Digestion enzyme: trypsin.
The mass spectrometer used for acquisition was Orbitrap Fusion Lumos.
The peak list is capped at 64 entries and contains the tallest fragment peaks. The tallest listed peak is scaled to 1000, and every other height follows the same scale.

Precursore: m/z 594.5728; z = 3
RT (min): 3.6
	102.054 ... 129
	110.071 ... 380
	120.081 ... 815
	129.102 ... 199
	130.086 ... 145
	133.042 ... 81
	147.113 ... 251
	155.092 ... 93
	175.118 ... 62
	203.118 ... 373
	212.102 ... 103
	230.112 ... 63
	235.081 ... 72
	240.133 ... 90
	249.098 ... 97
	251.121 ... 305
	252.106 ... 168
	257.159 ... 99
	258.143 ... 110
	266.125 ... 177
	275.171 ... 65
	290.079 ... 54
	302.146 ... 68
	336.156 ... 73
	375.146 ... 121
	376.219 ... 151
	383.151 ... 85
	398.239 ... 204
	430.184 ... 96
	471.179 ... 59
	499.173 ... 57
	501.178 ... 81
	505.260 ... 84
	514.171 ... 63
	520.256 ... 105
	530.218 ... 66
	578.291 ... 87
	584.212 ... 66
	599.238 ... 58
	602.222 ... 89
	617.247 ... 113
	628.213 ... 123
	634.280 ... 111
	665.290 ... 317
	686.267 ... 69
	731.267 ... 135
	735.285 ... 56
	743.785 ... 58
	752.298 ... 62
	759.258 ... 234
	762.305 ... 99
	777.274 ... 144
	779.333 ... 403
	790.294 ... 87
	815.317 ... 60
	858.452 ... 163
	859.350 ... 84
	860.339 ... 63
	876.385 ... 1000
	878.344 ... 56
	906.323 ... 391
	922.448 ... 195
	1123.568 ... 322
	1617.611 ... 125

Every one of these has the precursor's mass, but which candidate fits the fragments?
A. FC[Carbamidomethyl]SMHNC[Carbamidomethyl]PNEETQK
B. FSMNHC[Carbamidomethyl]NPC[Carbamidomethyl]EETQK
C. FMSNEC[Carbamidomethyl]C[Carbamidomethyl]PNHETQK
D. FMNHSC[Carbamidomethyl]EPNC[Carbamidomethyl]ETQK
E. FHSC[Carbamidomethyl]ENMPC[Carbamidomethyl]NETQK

Answer: D, FMNHSC[Carbamidomethyl]EPNC[Carbamidomethyl]ETQK. b and y ions matched in the spectrum: 5 for A, 6 for B, 5 for C, 12 for D and 7 for E.

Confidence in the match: confident
Peak annotations: 102.054 immonium E | 110.071 immonium H | 120.081 immonium F | 129.102 y(1)-H2O | 130.086 y(1)-NH3 | 133.042 immonium C(cam) | 147.113 y(1) | 212.102 internal-PN | 230.112 internal-TQ | 251.121 a(2) | 252.106 internal-NH | 257.159 y(2)-H2O | 258.143 y(2)-NH3 | 275.171 y(2) | 290.079 internal-C[Carbamidomethyl]E | 375.146 b(3)-H2O | 376.219 y(3) | 383.151 internal-MNH | 430.184 y(7)-NH3^2 | 499.173 internal-NHSC[Carbamidomethyl] | 501.178 internal-C[Carbamidomethyl]EPN | 505.260 y(4) | 514.171 internal-HSC[Carbamidomethyl]E | 530.218 b(4) | 599.238 b(5)-H2O | 602.222 internal-PNC[Carbamidomethyl]ET | 617.247 b(5) | 665.290 y(5) | 686.267 y(11)-H2O^2 | 743.785 y(12)-NH3^2 | 752.298 y(12)^2 | 762.305 y(6)-NH3 | 777.274 b(6) | 779.333 y(6) | 859.350 y(7)-NH3 | 876.385 y(7) | 906.323 b(7)